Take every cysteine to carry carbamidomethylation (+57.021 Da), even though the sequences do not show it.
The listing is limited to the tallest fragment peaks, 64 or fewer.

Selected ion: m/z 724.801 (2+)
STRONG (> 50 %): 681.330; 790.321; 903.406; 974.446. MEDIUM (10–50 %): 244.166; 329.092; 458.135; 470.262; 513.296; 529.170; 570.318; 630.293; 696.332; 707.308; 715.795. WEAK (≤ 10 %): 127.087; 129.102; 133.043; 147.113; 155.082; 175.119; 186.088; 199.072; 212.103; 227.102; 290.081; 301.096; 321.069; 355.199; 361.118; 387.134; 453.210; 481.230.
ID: QGCEALCCPEPK
Est. probability: 0.99
Close rivals: -
Modified residues: only the fixed ones | Elemental formula: C57H93N17O21S3 | Protein match: C4b-binding protein alpha chain (C4BPA, P04003) | Protein positions: 358-369 | Protein's organism: Homo sapiens | Observed mass: 1447.587 Da
Labelled peaks: 147.11 -> y1; 244.17 -> y2; 470.26 -> y4; 630.29 -> y5; 790.32 -> y6; 903.41 -> y7; 974.45 -> y8; 186.09 -> b2; 129.10 -> y1-H2O; 355.20 -> y3-H2O; 329.09 -> b3-NH3; 458.14 -> b4-NH3; 529.17 -> b5-NH3; 715.80 -> p-H2O++; 227.10 -> internal-PE; 290.08 -> internal-CE; 321.07 -> internal-CC; 361.12 -> internal-CEA; 387.13 -> internal-CPE; 133.04 -> imm(C(cam))

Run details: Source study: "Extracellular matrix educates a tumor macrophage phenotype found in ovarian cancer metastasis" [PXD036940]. This sample is of Homo sapiens origin. The sample: clinical group: ovarian cancer metastasis; extract: ECM enrichment, urea solubilization, trypsin digest. Proteins were proteolysed with trypsin. Recorded on Q Exactive.